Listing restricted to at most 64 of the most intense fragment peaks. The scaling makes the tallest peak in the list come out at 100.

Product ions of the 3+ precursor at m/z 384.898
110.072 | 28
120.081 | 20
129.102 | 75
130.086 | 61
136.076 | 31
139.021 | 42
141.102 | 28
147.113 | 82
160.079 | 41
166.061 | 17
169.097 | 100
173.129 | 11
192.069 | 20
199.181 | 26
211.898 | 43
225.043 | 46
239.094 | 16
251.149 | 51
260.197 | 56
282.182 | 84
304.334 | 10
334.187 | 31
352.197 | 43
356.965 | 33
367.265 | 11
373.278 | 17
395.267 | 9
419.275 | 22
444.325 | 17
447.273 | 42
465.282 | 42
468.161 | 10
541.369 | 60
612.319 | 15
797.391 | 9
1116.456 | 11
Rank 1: IHTLM(+15.99)PAIIK [99%]
Modified residues: oxidation on M5
Monoisotopic mass: 1151.6737 Da
Share of listed intensity explained: 67%
Bonds covered: 8 of 9
Protein: GTPase Der (der, P50743)
Neutral mass: 1151.672 Da
Residues whose order the peaks leave open: I1-H2
Assignments: 110.072 -> imm(H), 129.102 -> y1-H2O+, 130.086 -> y1-NH3+, 141.102 -> internal PA-CO, 147.113 -> y1+, 169.097 -> internal PA, 251.149 -> b2+, 260.197 -> y2+, 282.182 -> internal PAI, 334.187 -> b3-H2O+, 352.197 -> b3+, 373.278 -> y3+, 395.267 -> internal PAII, 444.325 -> y4+, 447.273 -> b4-H2O+, 465.282 -> b4+, 541.369 -> y5+, 612.319 -> b5+

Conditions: Species of origin: Bacillus subtilis subsp. subtilis str. 168. Sample details: strain: 168. Digestion of the proteins employed trypsin. Instrument | Q Exactive.